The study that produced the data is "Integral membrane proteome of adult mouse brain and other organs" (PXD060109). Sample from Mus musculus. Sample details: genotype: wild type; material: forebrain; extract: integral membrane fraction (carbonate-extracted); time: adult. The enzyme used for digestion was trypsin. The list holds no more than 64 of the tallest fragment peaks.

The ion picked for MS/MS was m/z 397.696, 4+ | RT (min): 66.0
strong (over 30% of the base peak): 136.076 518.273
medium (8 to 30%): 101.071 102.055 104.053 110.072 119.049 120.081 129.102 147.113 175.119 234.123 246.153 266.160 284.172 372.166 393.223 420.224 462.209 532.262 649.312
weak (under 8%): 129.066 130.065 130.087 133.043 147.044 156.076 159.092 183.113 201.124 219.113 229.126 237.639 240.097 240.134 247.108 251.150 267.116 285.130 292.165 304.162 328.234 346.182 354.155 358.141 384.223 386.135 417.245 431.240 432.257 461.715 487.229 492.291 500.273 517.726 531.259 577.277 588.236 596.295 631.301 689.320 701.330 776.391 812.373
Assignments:
y1	147.113
y2	284.172
y3	431.240
y4	518.273
y5	649.312
y6	812.373
b2	292.165
b3	420.224
b6	776.391
y1-18	129.102
y1-17	130.087
y2-18	266.160
y7-17^2+	462.209
b7-17^2+	461.715
int SFH-18	354.155
int SFH	372.166
Q immonium	101.071
E immonium	102.055
M immonium	104.053
H immonium	110.072
F immonium	120.081
Y immonium	136.076
First choice: YKQVEQYMSFHK
Confidence: 0.99
Modified residues: none
Elemental formula: C73H106N18O20S
Theoretical neutral mass: 1586.7551 Da
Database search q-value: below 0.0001
Precursor neutral mass: 1586.755 Da
Residues the ladder does not order: Y1-K2, V4-Q6